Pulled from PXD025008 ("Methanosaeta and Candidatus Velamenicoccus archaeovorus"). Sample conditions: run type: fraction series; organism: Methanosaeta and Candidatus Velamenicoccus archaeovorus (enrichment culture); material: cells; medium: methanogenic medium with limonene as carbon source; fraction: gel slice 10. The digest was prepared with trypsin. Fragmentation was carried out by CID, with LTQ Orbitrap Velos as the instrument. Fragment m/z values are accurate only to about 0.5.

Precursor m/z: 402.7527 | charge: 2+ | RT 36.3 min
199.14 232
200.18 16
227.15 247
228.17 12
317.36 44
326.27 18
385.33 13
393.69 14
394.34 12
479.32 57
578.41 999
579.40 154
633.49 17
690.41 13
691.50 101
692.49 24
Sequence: ILVNFAK, probability 99%
Modified residues: none
Error: +0.4 ppm
Explained intensity: 93%
Measured neutral mass: 803.491 Da
Stretches of unproven order: N4-K7
Annotated peaks:
199.14 232 a2
200.18 16 ?
227.15 247 b2
228.17 12 ?
317.36 44 ?
326.27 18 b3
385.33 13 ?
393.69 14 ?
394.34 12 ?
479.32 57 y4
578.41 999 y5
579.40 154 y5+i
633.49 17 ?
690.41 13 ?
691.50 101 y6
692.49 24 y6+i